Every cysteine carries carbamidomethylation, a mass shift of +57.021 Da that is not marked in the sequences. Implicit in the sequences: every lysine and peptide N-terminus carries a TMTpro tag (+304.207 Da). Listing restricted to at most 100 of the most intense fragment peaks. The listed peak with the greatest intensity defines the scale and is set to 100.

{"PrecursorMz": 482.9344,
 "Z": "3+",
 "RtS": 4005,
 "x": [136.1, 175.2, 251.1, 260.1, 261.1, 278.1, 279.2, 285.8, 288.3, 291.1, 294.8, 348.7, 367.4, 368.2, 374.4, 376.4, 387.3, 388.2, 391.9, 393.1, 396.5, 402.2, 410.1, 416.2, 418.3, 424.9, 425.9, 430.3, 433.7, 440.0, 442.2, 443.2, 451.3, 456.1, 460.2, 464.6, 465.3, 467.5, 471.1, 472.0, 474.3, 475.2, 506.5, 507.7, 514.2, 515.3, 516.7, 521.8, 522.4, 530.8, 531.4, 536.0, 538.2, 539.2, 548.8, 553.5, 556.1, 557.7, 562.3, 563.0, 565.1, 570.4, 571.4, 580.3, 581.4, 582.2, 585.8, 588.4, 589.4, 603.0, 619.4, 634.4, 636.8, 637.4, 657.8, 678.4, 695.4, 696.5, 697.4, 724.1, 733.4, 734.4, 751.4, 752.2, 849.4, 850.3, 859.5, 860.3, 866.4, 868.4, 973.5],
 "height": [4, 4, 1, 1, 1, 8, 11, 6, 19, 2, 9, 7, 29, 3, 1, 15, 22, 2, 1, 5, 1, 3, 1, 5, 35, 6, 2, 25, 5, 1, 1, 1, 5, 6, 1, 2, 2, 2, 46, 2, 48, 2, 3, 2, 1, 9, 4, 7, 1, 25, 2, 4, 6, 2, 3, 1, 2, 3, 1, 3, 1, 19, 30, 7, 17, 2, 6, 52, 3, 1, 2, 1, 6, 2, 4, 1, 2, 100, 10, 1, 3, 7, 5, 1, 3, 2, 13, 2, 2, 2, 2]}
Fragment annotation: 175.2 (y1), 288.3 (y2), 387.3 (y3), 474.3 (y4), 588.4 (y5), 294.8 (y5++), 751.4 (y6), 376.4 (y6++), 866.4 (y7), 433.7 (y7++), 515.3 (y8++), 418.3 (b1), 581.4 (b2), 696.5 (b3), 859.5 (b4), 430.3 (b4++), 530.8 (b6++), 580.3 (b7++), 570.4 (y5-H2O), 367.4 (y6-H2O++), 849.4 (y7-NH3), 521.8 (b6-H2O++), 571.4 (b7-H2O++ or y5-NH3), 136.1 (imm. Y), 388.2 (y3 isotope), 475.2 (y4 isotope), 582.2 (b2 isotope), 589.4 (y5 isotope), 697.4 (b3 isotope), 850.3 (y7-NH3 isotope)
Matches: {"IYDYNSVIR": 0.99}
Modifications: only the fixed ones; Monoisotopic mass: 1445.7839 Da; Precursor error: -1.8 ppm; Intensity explained: 70%; Cleavages seen: 8 of 8; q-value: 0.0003; Source protein: Sorting nexin-9 (SNX9, Q9Y5X1); Location: 560-568; Taxon: Homo sapiens; Observed mass: 1445.781 Da; Residues whose order the peaks leave open: none

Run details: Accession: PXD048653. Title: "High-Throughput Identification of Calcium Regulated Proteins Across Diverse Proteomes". This one is from Homo sapiens. The sample: strain: HEK293T; material: cell lysate, soluble fraction after heating; treatment: thermal gradient 42-62 °C (PISA); fraction: 3. Digestion was done with trypsin. Measured on Orbitrap Eclipse (CID). Fragment masses are of low resolution, good to about 0.5 m/z.